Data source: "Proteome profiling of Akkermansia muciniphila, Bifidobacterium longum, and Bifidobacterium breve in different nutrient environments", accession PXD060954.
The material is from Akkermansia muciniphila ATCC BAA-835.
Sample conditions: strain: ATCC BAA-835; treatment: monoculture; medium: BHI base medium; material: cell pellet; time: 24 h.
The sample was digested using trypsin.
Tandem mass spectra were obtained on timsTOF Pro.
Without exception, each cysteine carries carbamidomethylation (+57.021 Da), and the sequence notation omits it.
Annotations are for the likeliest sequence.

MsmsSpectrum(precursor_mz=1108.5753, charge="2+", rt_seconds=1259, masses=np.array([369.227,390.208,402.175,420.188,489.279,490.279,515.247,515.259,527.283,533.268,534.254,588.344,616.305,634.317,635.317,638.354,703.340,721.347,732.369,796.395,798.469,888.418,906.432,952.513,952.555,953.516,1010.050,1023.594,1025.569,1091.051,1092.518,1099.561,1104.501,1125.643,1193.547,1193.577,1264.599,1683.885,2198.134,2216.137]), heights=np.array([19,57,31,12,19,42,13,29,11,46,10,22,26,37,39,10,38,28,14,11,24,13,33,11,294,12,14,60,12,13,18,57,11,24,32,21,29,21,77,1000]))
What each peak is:
* 390.208 = y3
* 489.279 = y4
* 588.344 = y5
* 798.469 = y7
* 952.555 = y9
* 1023.594 = y10
* 1683.885 = y16
* 420.188 = b4
* 533.268 = b5
* 634.317 = b6
* 721.347 = b7
* 906.432 = b9
* 1092.518 = b10
* 1193.547 = b11
* 1264.599 = b12
* 402.175 = b4-H2O
* 515.259 = b5-H2O
* 616.305 = b6-H2O
* 703.340 = b7-H2O
* 888.418 = b9-H2O
* 1099.561 = p-H2O 2+
* 2216.137 = p
Suggested sequence: GNFTITSGQWTAPGPIVVTNR
Assignment confidence: 0.99
Chemical formula: C99H154N28O30
Precursor mass error: -1.1 ppm
Cleavages seen: 12 of 20
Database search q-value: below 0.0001
Species: Akkermansia muciniphila
Neutral mass: 2215.136 Da